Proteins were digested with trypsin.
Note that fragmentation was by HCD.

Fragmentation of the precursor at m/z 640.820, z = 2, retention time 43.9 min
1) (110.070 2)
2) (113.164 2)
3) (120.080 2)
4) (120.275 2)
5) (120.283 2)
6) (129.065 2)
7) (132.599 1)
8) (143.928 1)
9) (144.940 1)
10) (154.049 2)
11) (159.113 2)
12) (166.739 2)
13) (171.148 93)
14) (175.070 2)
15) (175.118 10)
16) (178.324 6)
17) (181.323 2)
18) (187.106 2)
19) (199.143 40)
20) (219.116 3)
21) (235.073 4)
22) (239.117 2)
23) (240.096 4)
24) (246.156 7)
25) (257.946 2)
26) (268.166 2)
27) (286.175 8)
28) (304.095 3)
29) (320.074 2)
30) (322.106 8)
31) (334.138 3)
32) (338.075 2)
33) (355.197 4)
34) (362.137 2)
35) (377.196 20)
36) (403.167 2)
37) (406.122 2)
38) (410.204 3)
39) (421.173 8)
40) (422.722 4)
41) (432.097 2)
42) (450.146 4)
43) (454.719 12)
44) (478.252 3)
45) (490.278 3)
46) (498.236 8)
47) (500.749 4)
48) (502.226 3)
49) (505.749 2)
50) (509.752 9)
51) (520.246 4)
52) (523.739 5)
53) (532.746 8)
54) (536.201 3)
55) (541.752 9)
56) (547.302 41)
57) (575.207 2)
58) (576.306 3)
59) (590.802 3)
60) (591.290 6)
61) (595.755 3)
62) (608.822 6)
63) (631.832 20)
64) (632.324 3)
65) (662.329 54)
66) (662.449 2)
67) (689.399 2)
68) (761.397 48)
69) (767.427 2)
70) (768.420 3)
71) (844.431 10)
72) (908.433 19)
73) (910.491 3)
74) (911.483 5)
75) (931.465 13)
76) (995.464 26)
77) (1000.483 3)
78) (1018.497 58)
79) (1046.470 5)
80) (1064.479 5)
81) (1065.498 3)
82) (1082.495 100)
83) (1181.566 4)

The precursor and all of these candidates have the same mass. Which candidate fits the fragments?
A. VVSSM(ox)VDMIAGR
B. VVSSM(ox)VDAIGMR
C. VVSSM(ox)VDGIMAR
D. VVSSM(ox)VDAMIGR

Candidate C. Number of matched b and y ions: 15 for A, 15 for B, 18 for C and 15 for D.

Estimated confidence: confident
Labelled peaks: 175.12 y1, 246.16 y2, 377.20 y3, 490.28 y4, 547.30 y5, 662.33 y6, 761.40 y7, 908.43 y8, 454.72 y8 2+, 995.46 y9, 498.24 y9 2+, 1082.50 y10, 541.75 y10 2+, 1181.57 y11, 591.29 y11 2+, 199.14 b2, 286.18 b3, 520.25 b5, 844.43 y8-CH4SO, 422.72 y8-CH4SO 2+, 931.47 y9-CH4SO, 1018.50 y10-CH4SO, 1064.48 y10-H2O, 509.75 y10-CH4SO 2+, 532.75 y10-H2O 2+, 268.17 b3-H2O, 355.20 b4-H2O, 171.15 a2, 608.82 parent-CH4SO 2+, 159.11 internal-VS-CO, 175.07 internal-SS, 187.11 internal-VS, 235.07 internal-SM(ox), 304.10 internal-SSM(ox)-H2O, 322.11 internal-SSM(ox), 362.14 internal-M(ox)VD, 421.17 internal-VSSM(ox)